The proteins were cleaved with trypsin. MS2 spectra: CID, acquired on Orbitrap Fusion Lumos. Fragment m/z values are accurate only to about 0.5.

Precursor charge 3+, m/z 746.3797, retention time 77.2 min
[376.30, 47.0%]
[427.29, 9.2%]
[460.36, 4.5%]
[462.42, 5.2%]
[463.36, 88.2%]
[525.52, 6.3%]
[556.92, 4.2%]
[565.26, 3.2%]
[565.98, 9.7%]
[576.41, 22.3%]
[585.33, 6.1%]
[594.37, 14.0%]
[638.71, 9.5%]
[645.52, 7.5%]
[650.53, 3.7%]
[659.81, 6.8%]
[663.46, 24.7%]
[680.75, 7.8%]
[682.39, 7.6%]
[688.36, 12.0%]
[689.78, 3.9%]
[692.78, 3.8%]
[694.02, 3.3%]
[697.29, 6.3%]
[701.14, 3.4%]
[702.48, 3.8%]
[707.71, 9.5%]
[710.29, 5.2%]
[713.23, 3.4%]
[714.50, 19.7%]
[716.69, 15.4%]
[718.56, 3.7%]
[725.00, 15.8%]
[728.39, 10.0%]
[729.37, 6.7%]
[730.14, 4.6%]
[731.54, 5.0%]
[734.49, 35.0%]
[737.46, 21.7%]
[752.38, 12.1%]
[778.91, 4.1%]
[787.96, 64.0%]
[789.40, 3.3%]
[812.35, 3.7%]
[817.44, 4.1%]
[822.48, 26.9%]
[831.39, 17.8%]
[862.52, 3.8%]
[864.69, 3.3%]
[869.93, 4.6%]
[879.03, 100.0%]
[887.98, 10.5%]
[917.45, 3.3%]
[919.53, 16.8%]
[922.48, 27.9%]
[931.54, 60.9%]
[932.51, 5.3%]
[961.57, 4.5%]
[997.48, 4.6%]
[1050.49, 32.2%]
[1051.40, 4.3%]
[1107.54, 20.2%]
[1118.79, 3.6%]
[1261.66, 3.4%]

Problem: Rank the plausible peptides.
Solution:
- [TMT6plex]-QQGGGMMMGPGGGGAASLSK[TMT6plex] (secure)

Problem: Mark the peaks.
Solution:
| m/z | ion |
|---|---|
| 376.30 | y1 |
| 463.36 | y2 |
| 565.98 | y11²⁺ |
| 576.41 | y3 |
| 594.37 | y12²⁺ |
| 645.52 | y4-H2O |
| 663.46 | y4 |
| 688.36 | b13²⁺ |
| 734.49 | y5 |
| 752.38 | b15²⁺ |
| 778.91 | b16-H2O²⁺ |
| 787.96 | b16²⁺ |
| 822.48 | b17-H2O²⁺ |
| 831.39 | b17²⁺ |
| 862.52 | y7 |
| 879.03 | b18-H2O²⁺ |
| 887.98 | b18²⁺ |
| 919.53 | y8 |
| 922.48 | b19-H2O²⁺ |
| 931.54 | b19²⁺ |
| 1050.49 | b8 |
| 1051.40 | b8 M+1 |
| 1107.54 | b9 |
| 1261.66 | b11 |